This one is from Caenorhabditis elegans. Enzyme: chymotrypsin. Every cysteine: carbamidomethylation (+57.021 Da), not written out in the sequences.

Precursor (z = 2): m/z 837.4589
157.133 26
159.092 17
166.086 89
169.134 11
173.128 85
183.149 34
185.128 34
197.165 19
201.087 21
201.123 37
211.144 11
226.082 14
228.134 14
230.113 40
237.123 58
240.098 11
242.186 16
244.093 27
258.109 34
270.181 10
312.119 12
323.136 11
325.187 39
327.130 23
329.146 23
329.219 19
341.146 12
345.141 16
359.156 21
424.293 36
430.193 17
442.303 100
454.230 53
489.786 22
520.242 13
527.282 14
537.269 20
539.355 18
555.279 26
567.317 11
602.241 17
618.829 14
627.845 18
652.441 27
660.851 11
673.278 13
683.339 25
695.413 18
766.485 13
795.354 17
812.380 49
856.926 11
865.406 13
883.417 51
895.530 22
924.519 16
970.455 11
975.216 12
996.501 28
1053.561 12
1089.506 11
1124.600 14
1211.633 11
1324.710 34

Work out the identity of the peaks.
166.086 (y1 +F); 237.123 (y2 +A); 201.123 (b2 +SI); 329.219 (b3 +K); 442.303 (b4 +L); 539.355 (b5 +P); 652.441 (b6 +I); 766.485 (b7 +N); 895.530 (b8 +E); 1324.710 (b12); 424.293 (b4-H2O); 489.786 (b9-H2O++); 618.829 (b11-NH3++); 173.128 (a2); 325.187 (int(PIN)); 327.130 (int(NET-H2O)); 329.146 (int(QEA)); 341.146 (int(ETQ-H2O)); 345.141 (int(NET)); 359.156 (int(ETQ)); 430.193 (int(TQEA)); 454.230 (int(PINE)); 555.279 (int(PINET)); 683.339 (int(PINETQ))

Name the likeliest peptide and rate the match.
SIKLPINETQEAIAF
Confidence in the match: 0.99